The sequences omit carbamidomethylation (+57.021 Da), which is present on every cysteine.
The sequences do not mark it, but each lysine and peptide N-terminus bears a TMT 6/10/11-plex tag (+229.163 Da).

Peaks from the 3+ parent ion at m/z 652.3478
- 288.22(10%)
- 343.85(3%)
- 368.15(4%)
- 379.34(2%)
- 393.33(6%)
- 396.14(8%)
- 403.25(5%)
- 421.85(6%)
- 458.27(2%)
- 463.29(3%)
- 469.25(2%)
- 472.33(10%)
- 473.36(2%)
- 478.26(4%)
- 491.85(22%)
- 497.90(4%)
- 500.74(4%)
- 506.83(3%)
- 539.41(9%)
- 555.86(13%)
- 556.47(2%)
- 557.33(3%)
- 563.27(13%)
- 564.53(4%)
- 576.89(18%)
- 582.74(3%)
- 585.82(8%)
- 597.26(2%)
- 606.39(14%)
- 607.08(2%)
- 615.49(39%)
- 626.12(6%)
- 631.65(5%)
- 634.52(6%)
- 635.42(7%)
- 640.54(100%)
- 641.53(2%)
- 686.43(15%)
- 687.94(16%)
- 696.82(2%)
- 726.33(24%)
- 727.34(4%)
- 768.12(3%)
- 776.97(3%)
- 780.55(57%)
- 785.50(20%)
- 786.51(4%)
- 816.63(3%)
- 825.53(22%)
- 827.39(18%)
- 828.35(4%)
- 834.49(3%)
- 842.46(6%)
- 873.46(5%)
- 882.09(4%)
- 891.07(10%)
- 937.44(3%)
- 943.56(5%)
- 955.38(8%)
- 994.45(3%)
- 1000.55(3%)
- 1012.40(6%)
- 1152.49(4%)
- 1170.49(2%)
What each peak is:
y2 288.22
y3 403.25
y4 563.27
y5 726.33
y6 827.39
y7 955.38
y7++ 478.26
y8 1012.40
y8++ 506.83
y9++ 557.33
y10 1170.49
y10++ 585.82
y11++ 635.42
b3 539.41
b4 686.43
b5 785.50
b6 842.46
b7 943.56
b7++ 472.33
b8 1000.55
b10++ 615.49
b12++ 776.97
b13++ 834.49
b14++ 891.07
y7-H2O 937.44
y8-H2O 994.45
y10-H2O 1152.49
y10-H2O++ 576.89
b8-H2O++ 491.85
b9-H2O++ 555.86
b10-H2O++ 606.39
b11-H2O++ 687.94
b13-H2O++ or b6-NH3 825.53
y5 isotope 727.34
b5 isotope 786.51
y6 isotope 828.35
Likeliest peptide: PIVFVGTGQTYCDLR
Est. probability: 0.99
Alternative assignments: nothing close
Chemical formula: C85[13C]4H140N21[15N]O25S
Intensity explained: 59%
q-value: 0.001
From protein: Signal recognition particle receptor subunit alpha (SRPRA, P08240)
Position in protein: 610-624
Protein's organism: Homo sapiens

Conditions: Organism: Homo sapiens. Sample conditions: run type: fraction series; strain: Jurkat; material: cells; health: T-cell acute lymphoblastic leukemia cell line; time: 4 hours; tmt channels: vehicle (DMSO) x3, ALV1 1 µM, ALV2 1 µM; fraction: 3. Digestion protease: trypsin. How were the spectra acquired? On Orbitrap Fusion Lumos, using CID. Fragment tolerance: 0.5 m/z.